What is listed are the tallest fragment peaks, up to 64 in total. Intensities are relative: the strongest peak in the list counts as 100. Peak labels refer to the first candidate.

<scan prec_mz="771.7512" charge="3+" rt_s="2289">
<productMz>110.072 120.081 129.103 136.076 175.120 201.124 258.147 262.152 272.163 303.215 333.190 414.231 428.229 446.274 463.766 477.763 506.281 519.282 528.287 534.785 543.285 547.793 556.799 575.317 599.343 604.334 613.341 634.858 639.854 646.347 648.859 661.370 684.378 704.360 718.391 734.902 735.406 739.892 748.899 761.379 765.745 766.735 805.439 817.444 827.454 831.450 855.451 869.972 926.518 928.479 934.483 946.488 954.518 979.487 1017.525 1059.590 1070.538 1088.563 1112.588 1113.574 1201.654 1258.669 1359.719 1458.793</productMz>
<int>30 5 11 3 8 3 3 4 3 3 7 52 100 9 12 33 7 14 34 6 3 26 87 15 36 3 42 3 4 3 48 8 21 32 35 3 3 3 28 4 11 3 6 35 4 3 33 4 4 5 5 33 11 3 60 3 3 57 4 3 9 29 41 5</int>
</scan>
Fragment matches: 175.120: y1, 262.152: y2, 333.190: y3, 446.274: y4, 575.317: y5, 704.360: y6, 817.444: y7, 946.488: y8, 1017.525: y9, 1088.563: y10, 1201.654: y11, 1258.669: y12, 1359.719: y13, 1458.793: y14, 661.370: b5, 718.391: b6, 855.451: b7, 428.229: b7 2+, 954.518: b8, 477.763: b8 2+, 528.287: b9 2+, 1112.588: b10, 556.799: b10 2+, 613.341: b11 2+, 648.859: b12 2+, 684.378: b13 2+, 748.899: b14 2+, 805.439: b15 2+, 934.483: b17 2+, 928.479: y8-H2O, 519.282: b9-H2O 2+, 547.793: b10-H2O 2+, 604.334: b11-H2O 2+, 639.854: b12-H2O 2+, 739.892: b14-H2O 2+, 827.454: a7, 926.518: a8, 765.745: precursor-H2O 3+, 201.124: int. VT, 258.147: int. VTG, 272.163: int. TGL, 110.072: H immonium, 136.076: Y immonium
Top hit: LREYVGHVTGLAAEIEELASR, probability 99%
Mods: none | Formula: C101H165N29O33 | Monoisotopic mass: 2312.2125 Da | Mass error: +8.3 ppm | Matched intensity: 85% | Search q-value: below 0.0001 | From protein: Phosphoenolpyruvate synthase (DVU_1833, Q72B07) | Residues the ladder does not order: L1-V5

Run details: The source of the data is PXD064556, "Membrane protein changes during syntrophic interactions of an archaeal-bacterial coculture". Species listed for the study: Nitratidesulfovibrio vulgaris str. Hildenborough and Methanococcus maripaludis S2. Recorded for this sample: material: whole cells; medium: CCMA medium, anaerobic, 37 °C; time: stationary phase. Proteins were cut into peptides with trypsin. Instrument = Orbitrap Exploris 480; fragmentation = HCD.